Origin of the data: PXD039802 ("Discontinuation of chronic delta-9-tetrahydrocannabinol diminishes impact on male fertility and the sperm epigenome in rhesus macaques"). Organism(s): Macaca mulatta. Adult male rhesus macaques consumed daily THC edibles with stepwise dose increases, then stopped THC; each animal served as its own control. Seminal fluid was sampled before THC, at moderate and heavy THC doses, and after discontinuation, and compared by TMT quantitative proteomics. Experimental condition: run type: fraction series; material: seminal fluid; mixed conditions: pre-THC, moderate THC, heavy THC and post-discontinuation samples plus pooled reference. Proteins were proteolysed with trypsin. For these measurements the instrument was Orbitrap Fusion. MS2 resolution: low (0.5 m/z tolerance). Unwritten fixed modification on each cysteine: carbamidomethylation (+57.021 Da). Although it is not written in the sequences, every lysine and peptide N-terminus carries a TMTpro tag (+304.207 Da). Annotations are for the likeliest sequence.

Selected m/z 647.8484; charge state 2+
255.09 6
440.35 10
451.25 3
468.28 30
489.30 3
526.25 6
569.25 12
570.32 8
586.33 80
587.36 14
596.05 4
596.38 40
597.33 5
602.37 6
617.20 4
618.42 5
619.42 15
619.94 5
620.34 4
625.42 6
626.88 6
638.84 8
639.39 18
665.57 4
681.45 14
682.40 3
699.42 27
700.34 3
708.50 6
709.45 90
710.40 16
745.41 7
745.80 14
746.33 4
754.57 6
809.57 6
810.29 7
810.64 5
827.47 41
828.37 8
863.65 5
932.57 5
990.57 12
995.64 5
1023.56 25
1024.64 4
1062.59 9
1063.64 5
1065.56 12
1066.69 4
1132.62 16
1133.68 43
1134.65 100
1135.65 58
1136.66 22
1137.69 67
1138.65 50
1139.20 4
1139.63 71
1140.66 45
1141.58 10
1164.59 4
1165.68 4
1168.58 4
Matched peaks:
| m/z | ion |
|---|---|
| 489.30 | y4 |
| 586.33 | y5 |
| 699.42 | y6 |
| 827.47 | y7 |
| 468.28 | b1 |
| 596.38 | b2 |
| 709.45 | b3 |
| 863.65 | b5 |
| 1023.56 | b6 |
| 255.09 | y2-NH3 |
| 569.25 | y5-NH3 |
| 440.35 | a1 |
| 681.45 | a3 |
| 995.64 | a6 |
| 638.84 | prec-H2O++ |
| 587.36 | y5 isotope |
| 597.33 | b2 isotope |
| 700.34 | y6 isotope |
| 710.40 | b3 isotope |
| 828.37 | y7 isotope |
| 1024.64 | b6 isotope |
Candidate peptides:
1. YQLPGCPR, 99%
PTMs: only the fixed ones
Molecular formula: C51[13C]7H92N14[15N]2O15S
Calculated mass: 1293.6824 Da
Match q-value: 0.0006
Measured neutral mass: 1293.682 Da